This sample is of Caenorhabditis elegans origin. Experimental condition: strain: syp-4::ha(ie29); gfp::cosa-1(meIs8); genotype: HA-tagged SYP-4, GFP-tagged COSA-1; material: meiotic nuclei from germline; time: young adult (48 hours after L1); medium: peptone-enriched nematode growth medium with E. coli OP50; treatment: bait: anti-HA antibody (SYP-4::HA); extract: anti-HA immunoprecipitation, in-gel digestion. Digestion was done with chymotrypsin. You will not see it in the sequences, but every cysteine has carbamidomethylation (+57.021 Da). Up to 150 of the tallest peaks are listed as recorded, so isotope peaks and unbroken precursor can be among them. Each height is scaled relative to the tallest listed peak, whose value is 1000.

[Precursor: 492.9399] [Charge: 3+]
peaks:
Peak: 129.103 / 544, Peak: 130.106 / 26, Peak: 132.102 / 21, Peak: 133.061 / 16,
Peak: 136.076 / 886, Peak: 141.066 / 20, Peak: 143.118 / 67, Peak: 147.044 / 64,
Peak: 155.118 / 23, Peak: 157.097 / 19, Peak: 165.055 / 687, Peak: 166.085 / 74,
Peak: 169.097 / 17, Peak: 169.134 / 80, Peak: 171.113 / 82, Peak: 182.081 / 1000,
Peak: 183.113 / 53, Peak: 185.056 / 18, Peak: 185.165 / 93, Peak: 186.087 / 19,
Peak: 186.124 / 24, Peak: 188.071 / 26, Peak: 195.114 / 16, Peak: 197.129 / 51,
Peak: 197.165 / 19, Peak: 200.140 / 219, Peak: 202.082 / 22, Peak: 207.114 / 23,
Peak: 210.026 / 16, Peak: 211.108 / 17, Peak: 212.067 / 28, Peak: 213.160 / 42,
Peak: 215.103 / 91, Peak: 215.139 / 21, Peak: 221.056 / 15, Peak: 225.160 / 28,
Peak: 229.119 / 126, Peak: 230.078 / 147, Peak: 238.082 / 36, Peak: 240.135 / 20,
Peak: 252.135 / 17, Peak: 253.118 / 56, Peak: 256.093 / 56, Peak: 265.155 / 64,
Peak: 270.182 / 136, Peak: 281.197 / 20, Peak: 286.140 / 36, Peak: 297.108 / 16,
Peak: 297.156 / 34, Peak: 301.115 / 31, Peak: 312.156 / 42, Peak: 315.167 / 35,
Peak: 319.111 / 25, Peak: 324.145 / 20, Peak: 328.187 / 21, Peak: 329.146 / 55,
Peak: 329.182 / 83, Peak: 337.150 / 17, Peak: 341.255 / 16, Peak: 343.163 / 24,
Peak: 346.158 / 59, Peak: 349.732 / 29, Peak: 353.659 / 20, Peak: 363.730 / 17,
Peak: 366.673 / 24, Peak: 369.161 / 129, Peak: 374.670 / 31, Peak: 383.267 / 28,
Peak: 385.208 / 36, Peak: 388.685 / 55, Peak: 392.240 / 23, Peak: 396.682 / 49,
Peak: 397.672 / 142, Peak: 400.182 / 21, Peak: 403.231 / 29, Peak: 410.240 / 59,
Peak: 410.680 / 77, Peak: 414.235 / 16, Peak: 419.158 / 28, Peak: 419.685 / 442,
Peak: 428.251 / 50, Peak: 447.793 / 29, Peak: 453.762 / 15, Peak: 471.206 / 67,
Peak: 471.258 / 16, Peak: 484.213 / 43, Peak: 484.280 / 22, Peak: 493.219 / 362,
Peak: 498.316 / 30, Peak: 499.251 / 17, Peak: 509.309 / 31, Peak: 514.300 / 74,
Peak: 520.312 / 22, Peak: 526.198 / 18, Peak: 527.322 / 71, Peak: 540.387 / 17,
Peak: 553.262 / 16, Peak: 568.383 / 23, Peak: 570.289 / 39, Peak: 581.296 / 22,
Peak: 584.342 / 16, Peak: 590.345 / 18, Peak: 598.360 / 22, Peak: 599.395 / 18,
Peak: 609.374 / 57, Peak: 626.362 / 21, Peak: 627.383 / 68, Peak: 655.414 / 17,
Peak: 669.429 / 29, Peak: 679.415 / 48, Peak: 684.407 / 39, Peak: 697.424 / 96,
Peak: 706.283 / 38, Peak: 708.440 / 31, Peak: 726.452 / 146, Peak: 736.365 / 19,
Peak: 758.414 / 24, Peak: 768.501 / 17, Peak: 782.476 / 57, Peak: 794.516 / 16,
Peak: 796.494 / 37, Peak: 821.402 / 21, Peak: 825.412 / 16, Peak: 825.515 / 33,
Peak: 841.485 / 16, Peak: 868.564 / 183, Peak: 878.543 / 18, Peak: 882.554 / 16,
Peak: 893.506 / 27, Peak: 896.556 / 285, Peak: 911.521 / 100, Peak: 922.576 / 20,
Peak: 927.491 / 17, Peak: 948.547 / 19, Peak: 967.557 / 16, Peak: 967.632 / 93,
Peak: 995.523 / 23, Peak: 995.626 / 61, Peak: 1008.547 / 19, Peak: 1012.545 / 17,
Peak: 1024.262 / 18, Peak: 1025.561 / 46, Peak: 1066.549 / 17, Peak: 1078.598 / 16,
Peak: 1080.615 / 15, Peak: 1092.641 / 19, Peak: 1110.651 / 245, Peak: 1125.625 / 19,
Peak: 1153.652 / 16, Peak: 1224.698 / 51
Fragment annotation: 182.081 = y1, 253.118 = y2, 200.140 = b2, 329.182 = b3, 514.300 = b5, 627.383 = b6, 726.452 = b7, 363.730 = b7^2+, 392.240 = b8^2+, 896.556 = b9, 995.626 = b10, 498.316 = b10^2+, 1110.651 = b11, 1224.698 = b12, 183.113 = b2-NH3, 312.156 = b3-NH3, 609.374 = b6-H2O, 708.440 = b7-H2O, 878.543 = b9-H2O, 1092.641 = b11-H2O, 868.564 = a9, 967.632 = a10, 270.182 = LVG internal, 297.156 = KEG-H2O internal, 301.115 = DNA internal, 315.167 = KEG internal, 328.187 = LVD internal, 329.146 = VDN internal, 341.255 = KLV internal, 383.267 = LVGL internal, 385.208 = GLVD internal, 400.182 = VDNA internal, 428.251 = EGKL internal, 136.076 = imm(Y)
Best candidate: AKEGKLVGLVDNAY
ID confidence: 0.99
Other contenders: n/a
Error: -0.4 ppm; Taxon: Caenorhabditis elegans; Precursor neutral mass: 1475.798 Da; Order not fixed by the main ion series: A1-K2, G4-K5